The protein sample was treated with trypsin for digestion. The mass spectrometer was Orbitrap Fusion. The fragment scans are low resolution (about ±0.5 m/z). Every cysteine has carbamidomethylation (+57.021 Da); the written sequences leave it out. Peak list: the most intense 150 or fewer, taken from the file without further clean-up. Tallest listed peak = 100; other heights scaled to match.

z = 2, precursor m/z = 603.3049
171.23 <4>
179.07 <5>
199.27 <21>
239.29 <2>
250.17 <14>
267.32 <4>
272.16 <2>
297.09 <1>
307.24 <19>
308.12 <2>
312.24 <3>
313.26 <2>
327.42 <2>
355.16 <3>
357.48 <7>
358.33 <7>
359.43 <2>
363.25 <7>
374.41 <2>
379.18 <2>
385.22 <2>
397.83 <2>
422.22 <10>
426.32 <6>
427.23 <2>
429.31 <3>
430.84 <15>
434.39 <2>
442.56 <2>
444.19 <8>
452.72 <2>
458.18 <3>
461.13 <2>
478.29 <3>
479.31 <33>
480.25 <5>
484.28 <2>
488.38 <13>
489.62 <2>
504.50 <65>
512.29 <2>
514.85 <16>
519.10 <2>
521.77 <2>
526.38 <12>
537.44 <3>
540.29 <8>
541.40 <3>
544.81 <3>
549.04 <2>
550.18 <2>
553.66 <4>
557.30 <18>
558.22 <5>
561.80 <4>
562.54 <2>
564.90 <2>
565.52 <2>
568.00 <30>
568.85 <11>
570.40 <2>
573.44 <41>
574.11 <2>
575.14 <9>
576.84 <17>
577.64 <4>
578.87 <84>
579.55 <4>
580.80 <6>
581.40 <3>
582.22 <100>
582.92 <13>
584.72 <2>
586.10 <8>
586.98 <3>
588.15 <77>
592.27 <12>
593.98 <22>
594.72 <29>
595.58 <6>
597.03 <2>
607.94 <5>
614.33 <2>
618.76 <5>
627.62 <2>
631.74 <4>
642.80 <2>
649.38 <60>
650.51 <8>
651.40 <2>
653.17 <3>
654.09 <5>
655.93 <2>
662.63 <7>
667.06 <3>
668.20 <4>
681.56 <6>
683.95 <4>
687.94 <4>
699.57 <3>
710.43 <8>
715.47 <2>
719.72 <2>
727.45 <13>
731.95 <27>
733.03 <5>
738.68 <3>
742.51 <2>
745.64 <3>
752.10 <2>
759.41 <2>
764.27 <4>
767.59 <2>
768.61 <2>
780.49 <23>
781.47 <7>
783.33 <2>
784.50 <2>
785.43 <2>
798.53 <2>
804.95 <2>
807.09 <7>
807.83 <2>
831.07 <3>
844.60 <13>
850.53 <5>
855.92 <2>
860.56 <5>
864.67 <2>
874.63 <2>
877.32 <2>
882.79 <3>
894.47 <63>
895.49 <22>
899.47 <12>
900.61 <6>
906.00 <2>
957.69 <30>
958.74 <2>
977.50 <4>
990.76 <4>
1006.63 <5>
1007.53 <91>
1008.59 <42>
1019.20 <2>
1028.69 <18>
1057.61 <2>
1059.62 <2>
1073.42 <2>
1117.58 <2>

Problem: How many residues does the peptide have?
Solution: The peptide has 11 residues.

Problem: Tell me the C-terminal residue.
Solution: Residue: lysine (K).

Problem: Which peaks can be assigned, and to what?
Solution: 307.24 (y2); 422.22 (y3); 479.31 (y4); 592.27 (y5); 649.38 (y6); 780.49 (y7); 894.47 (y8); 1007.53 (y9); 504.50 (y9 2+); 199.27 (b2); 312.24 (b3); 426.32 (b4); 557.30 (b5); 614.33 (b6); 727.45 (b7); 899.47 (b9); 1059.62 (b10); 540.29 (b5-NH3); 710.43 (b7-NH3); 767.59 (b8-NH3); 171.23 (a2); 427.23 (b4 isotope); 480.25 (y4 isotope); 541.40 (b5-NH3 isotope); 558.22 (b5 isotope); 650.51 (y6 isotope); 781.47 (y7 isotope); 895.49 (y8 isotope); 900.61 (b9 isotope); 1008.59 (y9 isotope)

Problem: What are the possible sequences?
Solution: VVINMGLGDCK (99%)

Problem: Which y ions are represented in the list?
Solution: y2, y3, y4, y5, y6, y7, y8 and y9.

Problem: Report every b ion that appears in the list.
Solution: b2, b3, b4, b5, b6, b7, b9 and b10.